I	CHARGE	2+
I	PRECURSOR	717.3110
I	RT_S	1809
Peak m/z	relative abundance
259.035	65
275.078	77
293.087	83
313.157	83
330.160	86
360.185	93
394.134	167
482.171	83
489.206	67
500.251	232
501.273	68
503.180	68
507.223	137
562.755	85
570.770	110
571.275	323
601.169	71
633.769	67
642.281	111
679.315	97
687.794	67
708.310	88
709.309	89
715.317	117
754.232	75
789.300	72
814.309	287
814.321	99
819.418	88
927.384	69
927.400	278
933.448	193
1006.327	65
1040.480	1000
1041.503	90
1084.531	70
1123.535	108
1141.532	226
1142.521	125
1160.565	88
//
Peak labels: 275.078 (y2-H2O), 293.087 (y2), 394.134 (y3), 489.206 (y4-H2O), 500.251 (b4), 507.223 (y4), 562.755 (b9-NH3(2+)), 571.275 (b5), 642.281 (b10-H2O(2+)), 708.310 (precursor-H2O(2+)), 814.309 (b6), 927.400 (b7), 1040.480 (b8), 1123.535 (b9-H2O), 1141.532 (b9)
First choice: RVEDAY[+79.9663]ILTC[+57.0215]N
Reliability: 0.99
Modifications: phosphorylation on Y6 and carbamidomethylation on C10
Precursor mass error: +1.2 ppm
Share of listed intensity explained: 60%
Protein: T-complex protein 1 subunit zeta (CCT6A, P40227)
Location: 224-234
Taxon: Homo sapiens
Cleavage: one end was not made by the enzyme

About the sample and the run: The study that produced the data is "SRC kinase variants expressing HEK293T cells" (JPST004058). Sample species: Homo sapiens. Enzyme: trypsin.